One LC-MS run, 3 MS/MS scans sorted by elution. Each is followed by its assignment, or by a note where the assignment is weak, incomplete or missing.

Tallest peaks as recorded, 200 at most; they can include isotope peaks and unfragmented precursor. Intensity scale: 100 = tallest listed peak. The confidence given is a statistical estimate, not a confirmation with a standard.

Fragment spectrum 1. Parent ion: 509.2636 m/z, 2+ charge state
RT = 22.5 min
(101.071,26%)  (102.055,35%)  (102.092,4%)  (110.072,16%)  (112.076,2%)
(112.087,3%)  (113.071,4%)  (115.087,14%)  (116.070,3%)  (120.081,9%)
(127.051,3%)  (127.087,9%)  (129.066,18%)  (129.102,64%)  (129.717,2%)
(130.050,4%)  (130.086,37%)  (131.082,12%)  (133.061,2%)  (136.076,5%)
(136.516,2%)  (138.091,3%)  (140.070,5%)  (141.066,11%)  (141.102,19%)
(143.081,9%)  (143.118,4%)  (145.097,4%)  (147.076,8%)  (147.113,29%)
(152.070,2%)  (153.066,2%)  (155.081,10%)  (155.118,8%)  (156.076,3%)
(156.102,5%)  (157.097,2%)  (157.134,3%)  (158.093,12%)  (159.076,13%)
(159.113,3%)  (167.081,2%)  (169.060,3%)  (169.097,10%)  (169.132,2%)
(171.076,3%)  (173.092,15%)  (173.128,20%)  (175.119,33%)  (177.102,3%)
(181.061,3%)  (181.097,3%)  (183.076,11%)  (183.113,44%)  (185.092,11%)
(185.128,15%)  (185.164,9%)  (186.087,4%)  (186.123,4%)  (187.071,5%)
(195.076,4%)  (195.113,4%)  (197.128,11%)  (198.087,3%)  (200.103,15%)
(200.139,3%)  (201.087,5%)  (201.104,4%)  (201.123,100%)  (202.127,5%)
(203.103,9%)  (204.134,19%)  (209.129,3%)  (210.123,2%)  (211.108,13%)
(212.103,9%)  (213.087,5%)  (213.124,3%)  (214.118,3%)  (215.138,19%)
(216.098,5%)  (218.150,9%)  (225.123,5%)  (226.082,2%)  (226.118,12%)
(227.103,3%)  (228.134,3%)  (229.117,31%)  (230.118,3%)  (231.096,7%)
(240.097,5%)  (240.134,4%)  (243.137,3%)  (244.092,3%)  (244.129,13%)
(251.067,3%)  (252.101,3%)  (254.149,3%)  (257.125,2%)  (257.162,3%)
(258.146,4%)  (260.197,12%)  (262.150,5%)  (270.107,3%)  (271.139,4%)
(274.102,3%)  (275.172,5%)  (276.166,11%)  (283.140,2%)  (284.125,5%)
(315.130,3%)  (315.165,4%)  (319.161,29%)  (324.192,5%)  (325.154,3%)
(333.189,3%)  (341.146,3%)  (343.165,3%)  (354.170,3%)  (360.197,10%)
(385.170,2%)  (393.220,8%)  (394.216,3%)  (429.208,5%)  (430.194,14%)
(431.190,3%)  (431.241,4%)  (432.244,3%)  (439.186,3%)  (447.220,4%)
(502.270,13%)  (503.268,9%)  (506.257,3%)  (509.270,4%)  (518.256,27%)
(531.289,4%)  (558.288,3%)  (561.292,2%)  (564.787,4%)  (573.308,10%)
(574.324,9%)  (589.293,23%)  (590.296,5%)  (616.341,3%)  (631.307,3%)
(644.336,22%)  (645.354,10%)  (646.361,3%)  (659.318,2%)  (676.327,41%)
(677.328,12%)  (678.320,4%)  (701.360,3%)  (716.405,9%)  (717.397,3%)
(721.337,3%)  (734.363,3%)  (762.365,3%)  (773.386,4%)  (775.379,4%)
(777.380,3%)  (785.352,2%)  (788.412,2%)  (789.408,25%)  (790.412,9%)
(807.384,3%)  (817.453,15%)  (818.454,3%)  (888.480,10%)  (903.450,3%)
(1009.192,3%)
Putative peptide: EVLSAAQD(+57.02)K - favoured, 75%; something unlisted - outside chance, 25%
Peak identities:
- 101.071: imm. Q
- 102.055: a1
- 129.102: y1-H2O
- 130.086: y1-NH3
- 147.113: y1
- 201.123: a2
- 202.127: a2 13C
- 211.108: b2-H2O
- 229.117: b2
- 271.139: internal AAQ
- 319.161: y2
- 324.192: b3-H2O
- 429.208: y3-H2O
- 430.194: y3-NH3
- 447.220: y3
- 518.256: y4
- 589.293: y5
- 590.296: y5 13C
- 676.327: y6
- 677.328: y6 13C
- 789.408: y7
- 790.412: y7 13C
- 888.480: y8

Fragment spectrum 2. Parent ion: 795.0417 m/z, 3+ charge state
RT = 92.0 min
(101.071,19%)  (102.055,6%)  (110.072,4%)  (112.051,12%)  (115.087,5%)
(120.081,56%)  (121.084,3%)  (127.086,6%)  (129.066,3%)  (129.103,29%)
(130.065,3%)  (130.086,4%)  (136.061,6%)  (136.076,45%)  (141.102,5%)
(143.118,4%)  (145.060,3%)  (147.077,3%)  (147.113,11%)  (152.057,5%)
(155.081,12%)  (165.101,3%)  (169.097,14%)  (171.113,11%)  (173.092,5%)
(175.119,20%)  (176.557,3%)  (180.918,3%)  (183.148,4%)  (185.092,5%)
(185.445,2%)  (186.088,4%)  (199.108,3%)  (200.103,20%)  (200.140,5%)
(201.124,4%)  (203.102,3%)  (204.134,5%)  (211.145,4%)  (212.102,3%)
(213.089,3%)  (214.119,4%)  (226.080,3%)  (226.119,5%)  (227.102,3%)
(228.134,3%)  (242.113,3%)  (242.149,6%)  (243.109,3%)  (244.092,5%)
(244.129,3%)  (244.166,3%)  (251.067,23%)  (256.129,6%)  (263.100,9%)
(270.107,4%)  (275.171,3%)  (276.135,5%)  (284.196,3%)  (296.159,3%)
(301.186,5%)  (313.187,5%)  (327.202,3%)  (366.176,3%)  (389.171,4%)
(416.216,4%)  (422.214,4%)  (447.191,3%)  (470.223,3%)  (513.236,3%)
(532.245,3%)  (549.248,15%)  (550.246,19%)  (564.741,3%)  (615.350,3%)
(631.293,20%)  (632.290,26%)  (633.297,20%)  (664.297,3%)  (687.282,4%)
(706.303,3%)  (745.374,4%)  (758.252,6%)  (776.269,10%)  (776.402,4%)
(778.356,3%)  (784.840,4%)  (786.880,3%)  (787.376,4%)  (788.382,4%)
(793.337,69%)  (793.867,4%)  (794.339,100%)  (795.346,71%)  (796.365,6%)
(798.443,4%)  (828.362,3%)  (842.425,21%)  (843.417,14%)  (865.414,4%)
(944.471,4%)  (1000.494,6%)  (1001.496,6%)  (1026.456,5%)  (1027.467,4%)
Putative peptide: FQAEETAYLQNSGTPLTDDGPK via the M+1 peak - probable, 85%; something unlisted - outside chance, 15%
PTMs: none
Theoretical neutral mass: 2381.1023 Da
Organism: Chlorella vulgaris
Peak identities:
- 101.071: imm. Q
- 102.055: imm. E
- 120.081: imm. F
- 121.084: imm. F 13C
- 129.103: y1-H2O
- 130.086: y1-NH3
- 136.076: imm. Y
- 147.113: y1
- 244.166: y2
- 256.129: internal GTP
- 270.107: internal DGP
- 276.135: b2
- 301.186: y3
- 416.216: y4
- 513.236: y5-H2O
- 632.290: y6
- 633.297: y6 13C
- 706.303: b6
- 745.374: y7
- 842.425: y8
- 1000.494: y10
- 1001.496: y10 13C

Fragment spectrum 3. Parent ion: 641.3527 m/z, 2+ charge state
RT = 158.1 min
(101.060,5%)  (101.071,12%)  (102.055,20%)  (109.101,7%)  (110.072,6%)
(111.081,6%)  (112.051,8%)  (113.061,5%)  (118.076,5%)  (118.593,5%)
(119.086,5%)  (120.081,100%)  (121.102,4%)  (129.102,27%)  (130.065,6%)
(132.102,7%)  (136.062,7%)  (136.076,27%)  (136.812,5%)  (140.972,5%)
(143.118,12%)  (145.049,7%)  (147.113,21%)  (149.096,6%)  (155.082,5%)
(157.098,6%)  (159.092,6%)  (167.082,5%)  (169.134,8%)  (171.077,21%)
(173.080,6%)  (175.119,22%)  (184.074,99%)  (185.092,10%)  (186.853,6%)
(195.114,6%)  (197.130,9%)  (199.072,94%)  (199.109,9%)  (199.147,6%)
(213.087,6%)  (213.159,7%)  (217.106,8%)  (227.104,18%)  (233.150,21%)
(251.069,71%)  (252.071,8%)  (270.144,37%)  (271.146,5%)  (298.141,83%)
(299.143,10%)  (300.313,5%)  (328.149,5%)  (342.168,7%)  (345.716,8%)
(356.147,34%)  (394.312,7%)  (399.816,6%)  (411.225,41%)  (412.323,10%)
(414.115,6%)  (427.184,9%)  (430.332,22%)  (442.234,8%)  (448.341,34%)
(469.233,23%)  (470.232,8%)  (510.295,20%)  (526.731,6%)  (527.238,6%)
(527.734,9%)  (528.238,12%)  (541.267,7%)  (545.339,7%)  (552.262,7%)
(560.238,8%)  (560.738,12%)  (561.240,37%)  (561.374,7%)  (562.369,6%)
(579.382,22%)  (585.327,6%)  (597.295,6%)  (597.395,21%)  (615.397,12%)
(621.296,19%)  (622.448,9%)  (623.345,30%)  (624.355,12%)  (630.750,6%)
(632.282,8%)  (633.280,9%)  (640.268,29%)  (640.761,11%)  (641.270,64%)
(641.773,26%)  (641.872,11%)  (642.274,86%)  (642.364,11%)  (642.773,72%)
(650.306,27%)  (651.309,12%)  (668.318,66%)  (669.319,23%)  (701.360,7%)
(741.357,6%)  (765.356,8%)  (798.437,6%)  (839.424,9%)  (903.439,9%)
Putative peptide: (+26.02)-DGVIVAPEELTL - probable, 90%
PTMs: an acetaldehyde adduct on the N-terminus
Theoretical neutral mass: 1280.6864 Da
Precursor mass error: +3.5 ppm
Organism: Chlorella vulgaris
Peak identities:
- 102.055: imm. E
- 132.102: y1
- 171.077: a2
- 199.072: b2
- 233.150: y2
- 270.144: a3
- 271.146: a3 13C
- 298.141: b3
- 299.143: b3 13C
- 356.147: internal PEE
- 411.225: b4
- 427.184: internal APEE
- 469.233: internal PEEL
- 470.232: internal PEEL 13C
- 510.295: b5

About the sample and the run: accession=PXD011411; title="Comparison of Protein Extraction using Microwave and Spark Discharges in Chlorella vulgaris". The sample analysed here came from Chlorella vulgaris. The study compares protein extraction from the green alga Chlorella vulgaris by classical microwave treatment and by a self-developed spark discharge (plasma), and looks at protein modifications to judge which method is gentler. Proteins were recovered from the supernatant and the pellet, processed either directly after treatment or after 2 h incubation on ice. Pellets bead-homogenised in TRIS/NaCl/TCEP buffer with CHAPS rinse; acetone precipitation, TCEP reduction, iodoacetamide alkylation, trypsin digestion, C18 stage-tip desalting; nano-LC reversed-phase C18 245 min gradient on Q Exactive, DDA Top10 HCD, label-free. Sample conditions: material: whole cells; treatment: spark discharge; extract: pellet; time: directly processed. Enzymatic digestion was performed using trypsin. MS2 spectra: HCD, acquired on Q Exactive.